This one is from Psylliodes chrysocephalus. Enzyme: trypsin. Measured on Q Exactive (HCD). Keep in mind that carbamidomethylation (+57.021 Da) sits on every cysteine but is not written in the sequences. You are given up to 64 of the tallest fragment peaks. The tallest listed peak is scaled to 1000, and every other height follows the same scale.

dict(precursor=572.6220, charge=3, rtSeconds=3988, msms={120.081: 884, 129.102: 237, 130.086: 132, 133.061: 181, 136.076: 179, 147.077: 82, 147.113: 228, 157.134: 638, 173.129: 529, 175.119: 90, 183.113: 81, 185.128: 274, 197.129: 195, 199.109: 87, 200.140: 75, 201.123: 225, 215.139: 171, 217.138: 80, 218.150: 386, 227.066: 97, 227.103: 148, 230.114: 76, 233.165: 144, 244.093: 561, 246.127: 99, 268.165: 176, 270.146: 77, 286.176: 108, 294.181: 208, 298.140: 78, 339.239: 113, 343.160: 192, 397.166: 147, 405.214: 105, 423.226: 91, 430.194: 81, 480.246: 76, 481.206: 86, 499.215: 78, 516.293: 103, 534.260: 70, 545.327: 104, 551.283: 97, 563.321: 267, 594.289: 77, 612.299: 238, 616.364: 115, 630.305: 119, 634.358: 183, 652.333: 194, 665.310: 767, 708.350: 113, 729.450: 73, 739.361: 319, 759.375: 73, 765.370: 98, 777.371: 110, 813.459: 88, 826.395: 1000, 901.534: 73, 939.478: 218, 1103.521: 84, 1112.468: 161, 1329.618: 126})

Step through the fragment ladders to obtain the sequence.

Precursor neutral mass is 1714.844 Da (m/z 572.6220, charge state 3+).

The y-ion series, read from the C-terminus, with a start of 19.018 (water plus a proton):
y1 147.113: +128.095 = K
y2 294.181: +147.068 = F
y3 423.226: +129.045 = E
y4 551.283: +128.057 = Q
y5 652.333: +101.050 = T
y6 739.361: +87.028 = S
y7 826.395: +87.034 = S
y8 939.478: +113.083 = L/I
What remains between the final y ion and the whole peptide (MH+)? 776.37 = a gap that this step does not resolve

b fragments, read from the N-terminus, starting with one proton (1.007):
b2 244.093: +243.086 = possibly D + Q, or E + N, or G + W
b3 343.160: +99.067 = V
b4 430.194: +87.034 = S
b6 630.305: +200.111 = possibly L/I + S, or T + V
b7 777.371: +147.066 = F

Putting the steps together: {243.086}VS{200.111}FLSSTQEFK. This is not a full sequence. Leu and Ile weigh the same, so both are written L.

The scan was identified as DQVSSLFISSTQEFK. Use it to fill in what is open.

DQ accounts for the 243.086 gap (calc. 243.086).
SL accounts for the 200.111 gap (calc. 200.116).
Calculated mass 1714.841 Da; observed 1714.844 Da.

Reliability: 99%
What each peak is: 147.113 (y1), 294.181 (y2), 423.226 (y3), 551.283 (y4), 652.333 (y5), 739.361 (y6), 826.395 (y7), 939.478 (y8), 244.093 (b2), 343.160 (b3), 430.194 (b4), 630.305 (b6), 777.371 (b7), 129.102 (y1-H2O), 130.086 (y1-NH3), 405.214 (y3-H2O), 534.260 (y4-NH3), 227.066 (b2-NH3), 499.215 (b5-H2O), 612.299 (b6-H2O), 759.375 (b7-H2O), 173.129 (internal-SL-CO), 183.113 (internal-SL-H2O), 201.123 (internal-SL), 230.114 (internal-TQ), 120.081 (Imm-F)